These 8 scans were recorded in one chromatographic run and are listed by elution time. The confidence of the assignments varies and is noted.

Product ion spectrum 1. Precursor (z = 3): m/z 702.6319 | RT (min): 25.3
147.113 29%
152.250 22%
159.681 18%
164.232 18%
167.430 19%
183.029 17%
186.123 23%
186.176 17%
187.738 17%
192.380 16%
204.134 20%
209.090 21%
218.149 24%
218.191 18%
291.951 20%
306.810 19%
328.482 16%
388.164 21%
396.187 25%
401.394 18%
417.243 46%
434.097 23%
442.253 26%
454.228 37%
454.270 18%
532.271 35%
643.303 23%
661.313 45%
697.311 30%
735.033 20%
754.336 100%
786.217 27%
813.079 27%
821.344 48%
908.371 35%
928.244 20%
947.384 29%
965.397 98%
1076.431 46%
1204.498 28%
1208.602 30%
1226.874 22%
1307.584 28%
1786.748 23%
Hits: no reliable match
Measured neutral mass: 2104.874 Da

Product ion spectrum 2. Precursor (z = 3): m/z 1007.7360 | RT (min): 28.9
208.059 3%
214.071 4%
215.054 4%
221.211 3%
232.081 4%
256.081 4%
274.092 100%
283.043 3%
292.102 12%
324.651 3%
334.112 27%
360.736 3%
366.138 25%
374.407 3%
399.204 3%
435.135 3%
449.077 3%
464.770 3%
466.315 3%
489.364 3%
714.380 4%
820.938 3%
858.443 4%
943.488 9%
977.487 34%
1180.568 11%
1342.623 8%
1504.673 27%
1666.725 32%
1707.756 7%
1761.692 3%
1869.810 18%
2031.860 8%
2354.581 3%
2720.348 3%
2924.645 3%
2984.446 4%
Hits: not identified
Measured neutral mass: 3020.186 Da

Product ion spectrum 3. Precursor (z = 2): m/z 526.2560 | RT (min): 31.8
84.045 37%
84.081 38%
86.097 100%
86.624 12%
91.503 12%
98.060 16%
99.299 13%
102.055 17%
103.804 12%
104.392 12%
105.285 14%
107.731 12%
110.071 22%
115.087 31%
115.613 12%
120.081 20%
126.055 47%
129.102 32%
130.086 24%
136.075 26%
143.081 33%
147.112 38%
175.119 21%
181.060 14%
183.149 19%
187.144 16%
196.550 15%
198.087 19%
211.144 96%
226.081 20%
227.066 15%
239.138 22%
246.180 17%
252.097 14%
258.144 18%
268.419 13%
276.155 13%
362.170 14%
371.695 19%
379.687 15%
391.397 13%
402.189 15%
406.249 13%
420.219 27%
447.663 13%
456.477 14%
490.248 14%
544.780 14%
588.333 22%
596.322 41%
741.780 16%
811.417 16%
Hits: unknown
Measured neutral mass: 1050.497 Da

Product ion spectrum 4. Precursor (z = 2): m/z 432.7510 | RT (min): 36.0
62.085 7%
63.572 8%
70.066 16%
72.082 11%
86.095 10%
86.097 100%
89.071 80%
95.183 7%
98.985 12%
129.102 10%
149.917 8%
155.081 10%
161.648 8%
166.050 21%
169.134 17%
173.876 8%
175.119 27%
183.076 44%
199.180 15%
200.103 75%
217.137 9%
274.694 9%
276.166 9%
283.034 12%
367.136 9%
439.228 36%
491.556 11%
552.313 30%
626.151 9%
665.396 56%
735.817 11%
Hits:
  AQLIYTR 90%
Calculated monoisotopic mass: 863.4865 Da; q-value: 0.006; From protein: 40S ribosomal protein S25 (RPS25, A0A671V006); Location: 103-109; Protein's organism: Sparus aurata; Measured neutral mass: 863.487 Da
Peak annotations: imm(L/I) = 86.097 | y1 = 175.119 | b2-NH3 = 183.076 | b2 = 200.103 | y2 = 276.166 | y3 = 439.228 | y4 = 552.313 | y5 = 665.396

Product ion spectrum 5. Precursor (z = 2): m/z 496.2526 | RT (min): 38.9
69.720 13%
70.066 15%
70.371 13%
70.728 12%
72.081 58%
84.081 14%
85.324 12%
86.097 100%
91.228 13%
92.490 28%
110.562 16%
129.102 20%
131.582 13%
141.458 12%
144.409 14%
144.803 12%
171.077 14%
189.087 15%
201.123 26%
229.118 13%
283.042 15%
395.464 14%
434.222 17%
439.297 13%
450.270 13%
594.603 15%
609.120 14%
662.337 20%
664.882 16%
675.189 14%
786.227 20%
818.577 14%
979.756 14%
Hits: unassigned
Measured neutral mass: 990.491 Da

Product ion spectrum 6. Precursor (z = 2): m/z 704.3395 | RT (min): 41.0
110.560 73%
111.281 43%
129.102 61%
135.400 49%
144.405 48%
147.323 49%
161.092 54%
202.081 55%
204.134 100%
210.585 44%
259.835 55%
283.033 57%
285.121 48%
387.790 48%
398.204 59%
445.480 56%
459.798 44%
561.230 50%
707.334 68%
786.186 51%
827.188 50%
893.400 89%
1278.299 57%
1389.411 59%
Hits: none found
Measured neutral mass: 1406.664 Da

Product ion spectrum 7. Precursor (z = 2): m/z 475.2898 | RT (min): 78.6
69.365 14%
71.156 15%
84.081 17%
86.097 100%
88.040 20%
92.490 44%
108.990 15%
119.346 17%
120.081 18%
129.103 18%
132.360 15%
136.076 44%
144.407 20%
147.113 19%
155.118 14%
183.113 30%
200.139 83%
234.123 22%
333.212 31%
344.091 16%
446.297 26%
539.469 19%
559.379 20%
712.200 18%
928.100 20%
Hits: no confident match
Measured neutral mass: 948.565 Da

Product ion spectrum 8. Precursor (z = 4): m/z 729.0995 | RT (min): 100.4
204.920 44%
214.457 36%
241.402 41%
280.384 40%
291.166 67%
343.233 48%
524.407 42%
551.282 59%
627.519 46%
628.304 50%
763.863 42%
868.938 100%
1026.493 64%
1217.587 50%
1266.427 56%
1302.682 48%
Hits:
  GIVDTEDRDTLATAEAASAGFRDPYSGK 60%
Measured neutral mass: 2912.369 Da
Peak annotations: y3 = 291.166 | y5 = 551.282 | y12++ = 628.304 | y15++ = 763.863 | y9 = 1026.493

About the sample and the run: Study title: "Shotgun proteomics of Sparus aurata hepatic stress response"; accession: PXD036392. Species: Sparus aurata. Conditions of this sample: material: liver; trial: overcrowding; time: 54 days. Digestion: trypsin. What were the spectra measured on? Q Exactive.